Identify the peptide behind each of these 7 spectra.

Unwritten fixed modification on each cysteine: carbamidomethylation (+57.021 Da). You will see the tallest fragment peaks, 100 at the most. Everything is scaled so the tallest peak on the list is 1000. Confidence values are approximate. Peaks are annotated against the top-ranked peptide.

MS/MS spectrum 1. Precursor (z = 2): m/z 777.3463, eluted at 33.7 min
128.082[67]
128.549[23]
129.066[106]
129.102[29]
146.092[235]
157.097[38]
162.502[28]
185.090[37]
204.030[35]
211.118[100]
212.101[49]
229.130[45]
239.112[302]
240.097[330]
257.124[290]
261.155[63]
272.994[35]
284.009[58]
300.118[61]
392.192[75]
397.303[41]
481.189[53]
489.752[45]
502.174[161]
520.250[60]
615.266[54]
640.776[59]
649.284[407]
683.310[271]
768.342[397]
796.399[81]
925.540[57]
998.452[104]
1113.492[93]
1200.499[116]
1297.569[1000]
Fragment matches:
- 261.155: y2 +NK
- 392.192: y3 +M
- 520.250: y4 +Q
- 683.310: y5 +Y
- 796.399: y6 +L
- 998.452: y8 +SD
- 1113.492: y9 +D
- 1200.499: y10 +S
- 1297.569: y11 +P
- 649.284: y11²⁺
- 257.124: b2 +QQ
- 129.102: y1-H2O
- 640.776: y11-NH3²⁺
- 239.112: b2-H2O
- 240.097: b2-NH3
- 229.130: a2
- 768.342: precursor-H2O²⁺
- 157.097: int PS-CO
- 185.090: int PS
- 300.118: int PSD
- 502.174: int PSDSD
First choice: QQPSDSDLYQMNK (99%)

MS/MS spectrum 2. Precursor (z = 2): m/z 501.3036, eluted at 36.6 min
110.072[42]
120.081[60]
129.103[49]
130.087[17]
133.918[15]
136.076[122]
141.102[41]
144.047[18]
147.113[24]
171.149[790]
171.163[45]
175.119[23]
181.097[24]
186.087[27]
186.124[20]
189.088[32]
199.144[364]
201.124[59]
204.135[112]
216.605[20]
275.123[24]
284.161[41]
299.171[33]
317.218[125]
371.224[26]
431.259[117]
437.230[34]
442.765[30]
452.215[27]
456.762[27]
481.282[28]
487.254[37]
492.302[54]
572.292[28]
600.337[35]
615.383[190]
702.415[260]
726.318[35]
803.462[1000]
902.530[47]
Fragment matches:
- 147.113: y1 +K
- 204.135: y2 +G
- 317.218: y3 +L
- 431.259: y4 +N
- 615.383: y6 +LA
- 702.415: y7 +S
- 803.462: y8 +T
- 902.530: y9 +V
- 199.144: b2 +VV
- 129.103: y1-H2O
- 130.087: y1-NH3
- 186.124: y2-H2O
- 442.765: y9-H2O²⁺
- 171.149: a2
- 492.302: precursor-H2O²⁺
- 186.087: int AN
- 189.088: int TS
- 201.124: int VT
- 299.171: int LAN
First choice: VVTSLANLGK (99%)

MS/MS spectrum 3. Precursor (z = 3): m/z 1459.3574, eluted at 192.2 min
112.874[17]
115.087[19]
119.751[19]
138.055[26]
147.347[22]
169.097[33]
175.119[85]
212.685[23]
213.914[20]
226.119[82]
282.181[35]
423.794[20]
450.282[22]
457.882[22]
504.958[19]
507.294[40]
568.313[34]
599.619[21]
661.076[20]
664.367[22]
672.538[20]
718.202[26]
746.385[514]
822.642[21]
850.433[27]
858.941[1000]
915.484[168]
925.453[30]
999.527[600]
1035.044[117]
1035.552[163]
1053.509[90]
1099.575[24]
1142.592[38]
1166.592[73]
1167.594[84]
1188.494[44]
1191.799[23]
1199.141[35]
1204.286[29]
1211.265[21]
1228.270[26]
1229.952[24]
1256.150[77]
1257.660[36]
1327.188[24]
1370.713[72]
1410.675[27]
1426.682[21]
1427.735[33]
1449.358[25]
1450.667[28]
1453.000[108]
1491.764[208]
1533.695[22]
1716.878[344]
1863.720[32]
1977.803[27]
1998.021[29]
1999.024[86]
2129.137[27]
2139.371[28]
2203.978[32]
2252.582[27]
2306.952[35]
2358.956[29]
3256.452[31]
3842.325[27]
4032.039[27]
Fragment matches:
- 175.119: y1 +R
- 450.282: y3 +FK
- 925.453: y7
- 1053.509: y8 +Q
- 1166.592: y9 +I
- 1491.764: y12 +PEV
- 746.385: y12²⁺
- 1716.878: y14 +PQ
- 858.941: y14²⁺
- 915.484: y15²⁺ +L
- 999.527: y17²⁺ +PA
- 1035.044: y18²⁺ +A
- 1142.592: y20²⁺ +SQ
- 1199.141: y21²⁺ +L
- 1256.150: y22²⁺ +N
- 850.433: y14-NH3²⁺
- 169.097: int AP
- 226.119: int PQ
- 282.181: int PAL
- 507.294: int PALPQ
- 664.367: int PQPEVI
- 1035.552: y18²⁺ iso1
- 1167.594: y9 iso1
First choice: M[+15.9949]DSCPVVGEFPCQNDINLSQAPALPQPEVIQNMTEFKR (90%)

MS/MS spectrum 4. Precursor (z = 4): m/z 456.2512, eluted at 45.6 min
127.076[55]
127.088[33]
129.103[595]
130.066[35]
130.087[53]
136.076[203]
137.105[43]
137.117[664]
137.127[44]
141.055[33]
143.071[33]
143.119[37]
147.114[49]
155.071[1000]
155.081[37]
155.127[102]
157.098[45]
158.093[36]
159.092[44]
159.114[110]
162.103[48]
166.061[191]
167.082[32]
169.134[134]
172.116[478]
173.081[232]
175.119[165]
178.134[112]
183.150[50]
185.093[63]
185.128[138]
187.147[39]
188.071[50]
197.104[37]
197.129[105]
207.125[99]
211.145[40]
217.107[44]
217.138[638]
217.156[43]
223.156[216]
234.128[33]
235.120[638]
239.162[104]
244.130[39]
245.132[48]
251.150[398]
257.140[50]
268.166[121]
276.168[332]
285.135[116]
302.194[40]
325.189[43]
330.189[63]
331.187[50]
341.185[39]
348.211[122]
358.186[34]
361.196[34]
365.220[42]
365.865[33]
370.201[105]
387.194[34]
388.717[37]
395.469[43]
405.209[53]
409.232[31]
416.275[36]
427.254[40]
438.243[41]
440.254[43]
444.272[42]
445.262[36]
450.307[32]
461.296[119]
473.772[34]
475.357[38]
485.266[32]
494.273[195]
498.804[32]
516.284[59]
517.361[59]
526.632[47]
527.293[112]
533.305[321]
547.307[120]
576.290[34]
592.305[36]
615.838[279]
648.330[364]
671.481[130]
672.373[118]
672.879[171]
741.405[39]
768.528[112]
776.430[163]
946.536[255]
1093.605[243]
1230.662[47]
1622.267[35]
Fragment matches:
- 175.119: y1 +R
- 276.168: y2 +T
- 405.209: y3 +E
- 533.305: y4 +K
- 648.330: y5 +D
- 776.430: y6 +K
- 388.717: y6²⁺
- 445.262: y7²⁺ +L
- 946.536: y8 +G
- 473.772: y8²⁺
- 1093.605: y9 +F
- 547.307: y9²⁺
- 1230.662: y10 +H
- 615.838: y10²⁺
- 672.373: y11²⁺ +L
- 494.273: y12³⁺ +H
- 526.632: y13³⁺ +P
- 245.132: b2 +ML
- 516.284: b13³⁺
- 158.093: y1-NH3
- 217.138: a2
- 485.266: int PHLH
- 672.879: y11²⁺ iso1
First choice: MLPHLHFGLKDKETR (99%)

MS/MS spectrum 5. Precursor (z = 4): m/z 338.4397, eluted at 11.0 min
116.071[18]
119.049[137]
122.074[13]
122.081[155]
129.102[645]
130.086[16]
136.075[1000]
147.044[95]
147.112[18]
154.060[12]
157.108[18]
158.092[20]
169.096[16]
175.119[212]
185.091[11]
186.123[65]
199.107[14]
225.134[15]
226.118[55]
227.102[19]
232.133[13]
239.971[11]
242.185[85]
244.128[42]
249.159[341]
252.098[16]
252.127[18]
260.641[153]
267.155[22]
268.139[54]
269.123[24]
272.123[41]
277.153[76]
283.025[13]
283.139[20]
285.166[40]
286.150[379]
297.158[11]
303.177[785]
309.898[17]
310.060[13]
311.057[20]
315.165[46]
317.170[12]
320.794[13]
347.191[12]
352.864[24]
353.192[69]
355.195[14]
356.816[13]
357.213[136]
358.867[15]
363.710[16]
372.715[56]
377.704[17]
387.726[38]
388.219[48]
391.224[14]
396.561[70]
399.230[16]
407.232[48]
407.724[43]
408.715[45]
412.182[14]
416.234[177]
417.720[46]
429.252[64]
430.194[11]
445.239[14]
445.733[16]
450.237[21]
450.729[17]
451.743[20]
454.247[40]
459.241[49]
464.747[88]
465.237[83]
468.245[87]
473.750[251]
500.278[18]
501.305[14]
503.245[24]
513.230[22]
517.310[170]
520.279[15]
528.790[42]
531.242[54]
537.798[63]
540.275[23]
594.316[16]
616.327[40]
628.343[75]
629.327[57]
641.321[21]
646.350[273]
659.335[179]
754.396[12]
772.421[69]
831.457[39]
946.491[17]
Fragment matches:
- 175.119: y1 +R
- 303.177: y2 +Q
- 517.310: y4 +TL
- 646.350: y5 +E
- 387.726: y6²⁺ +K
- 831.457: y7 +G
- 416.234: y7²⁺
- 946.491: y8 +N[+0.9840]
- 473.750: y8²⁺
- 537.798: y9²⁺ +K
- 358.867: y9³⁺
- 396.561: y10³⁺ +L
- 277.153: b2 +YL
- 520.279: b4 +KN[+0.9840]
- 260.641: b4²⁺
- 417.720: b7²⁺ +GKE
- 468.245: b8²⁺ +T
- 157.108: y1-H2O
- 158.092: y1-NH3
- 285.166: y2-H2O
- 286.150: y2-NH3
- 399.230: y3-NH3
- 500.278: y4-NH3
- 628.343: y5-H2O
- 629.327: y5-NH3
- 315.165: y5-NH3²⁺
- 407.232: y7-H2O²⁺
- 407.724: y7-NH3²⁺
- 464.747: y8-H2O²⁺
- 465.237: y8-NH3²⁺
- 528.790: y9-H2O²⁺
- 388.219: b3-NH3
- 503.245: b4-NH3
- 252.127: b4-NH3²⁺
- 408.715: b7-H2O²⁺
- 459.241: b8-H2O²⁺
- 249.159: a2
- 186.123: int GK
- 242.185: int LK
- 244.128: int KN[+0.9840]
- 357.213: int LKN[+0.9840]
- 430.194: int N[+0.9840]GKE
- 136.075: Imm-Y
First choice: YLKN[+0.9840]GKETLQR (99%)

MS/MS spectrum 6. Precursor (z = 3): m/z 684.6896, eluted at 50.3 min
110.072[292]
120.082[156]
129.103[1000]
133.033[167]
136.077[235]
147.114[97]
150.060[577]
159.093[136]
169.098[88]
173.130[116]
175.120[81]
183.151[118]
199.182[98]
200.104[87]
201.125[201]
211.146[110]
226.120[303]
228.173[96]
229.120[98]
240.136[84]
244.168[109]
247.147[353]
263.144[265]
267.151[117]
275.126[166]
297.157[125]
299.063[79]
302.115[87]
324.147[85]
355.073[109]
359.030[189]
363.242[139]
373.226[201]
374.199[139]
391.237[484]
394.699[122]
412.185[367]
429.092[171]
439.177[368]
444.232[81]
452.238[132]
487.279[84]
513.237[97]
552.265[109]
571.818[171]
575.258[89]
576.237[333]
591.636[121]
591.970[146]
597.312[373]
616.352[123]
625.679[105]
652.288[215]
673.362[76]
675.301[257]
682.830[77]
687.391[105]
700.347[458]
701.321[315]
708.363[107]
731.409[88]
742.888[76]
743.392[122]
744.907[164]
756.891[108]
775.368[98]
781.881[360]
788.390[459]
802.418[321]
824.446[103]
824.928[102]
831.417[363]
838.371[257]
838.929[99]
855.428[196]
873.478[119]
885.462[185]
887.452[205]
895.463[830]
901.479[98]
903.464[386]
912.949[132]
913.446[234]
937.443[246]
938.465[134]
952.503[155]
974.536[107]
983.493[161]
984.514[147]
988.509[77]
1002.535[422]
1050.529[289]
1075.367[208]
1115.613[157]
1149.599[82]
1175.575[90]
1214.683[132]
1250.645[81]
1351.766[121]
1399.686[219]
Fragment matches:
- 150.060: y1 +M
- 263.144: y2 +I
- 701.321: y5 +HWD
- 838.371: y6 +H
- 937.443: y7 +V
- 1050.529: y8 +I
- 1149.599: y9 +V
- 1250.645: y10 +T
- 831.417: y14²⁺
- 912.949: y15²⁺ +Y
- 228.173: b2 +KV
- 391.237: b3 +Y
- 616.352: b5 +PQ
- 687.391: b6 +A
- 802.418: b7 +D
- 903.464: b8 +T
- 452.238: b8²⁺
- 1002.535: b9 +V
- 1115.613: b10 +I
- 1214.683: b11 +V
- 744.907: b13²⁺ +HH
- 895.463: b15²⁺ +WD
- 211.146: b2-NH3
- 373.226: b3-H2O
- 885.462: b8-H2O
- 984.514: b9-H2O
- 363.242: a3
- 974.536: a9
- 297.157: int PQA
- 374.199: int VHH
- 412.185: int PQAD
- 439.177: int HWD
- 487.279: int IVHH
- 513.237: int PQADT
- 552.265: int HWDI
- 576.237: int HHWD
- 110.072: Imm-H
- 136.077: Imm-Y
- 159.093: Imm-W
- 913.446: y15²⁺ iso1
First choice: KVYPQADTVIVHHWDIM (99%)

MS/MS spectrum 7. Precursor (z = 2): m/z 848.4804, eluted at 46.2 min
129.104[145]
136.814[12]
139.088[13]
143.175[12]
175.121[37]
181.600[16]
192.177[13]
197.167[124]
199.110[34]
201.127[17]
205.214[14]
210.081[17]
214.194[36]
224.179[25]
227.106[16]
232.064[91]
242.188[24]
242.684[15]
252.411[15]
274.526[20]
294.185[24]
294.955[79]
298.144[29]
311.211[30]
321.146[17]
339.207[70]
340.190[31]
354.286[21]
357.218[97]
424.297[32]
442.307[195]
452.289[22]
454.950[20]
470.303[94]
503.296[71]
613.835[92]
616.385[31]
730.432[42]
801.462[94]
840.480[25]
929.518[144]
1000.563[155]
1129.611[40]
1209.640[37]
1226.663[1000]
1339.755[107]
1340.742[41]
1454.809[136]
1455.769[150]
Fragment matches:
- 175.121: y1 +R
- 503.296: y4 +SQL
- 616.385: y5 +L
- 730.432: y6 +N
- 801.462: y7 +A
- 929.518: y8 +Q
- 1000.563: y9 +A
- 1129.611: y10 +E
- 1226.663: y11 +P
- 613.835: y11²⁺
- 1339.755: y12 +L
- 242.188: b2 +KI
- 357.218: b3 +D
- 470.303: b4 +L
- 1209.640: y11-NH3
- 224.179: b2-H2O
- 339.207: b3-H2O
- 340.190: b3-NH3
- 452.289: b4-H2O
- 214.194: a2
- 442.307: a4
- 199.110: int PE-CO
- 201.127: int LS
- 227.106: int PE
- 298.144: int PEA
First choice: KIDLPEAQANLSQLR (99%)

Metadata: The biological source of the sample is Homo sapiens. The fragments were produced by HCD.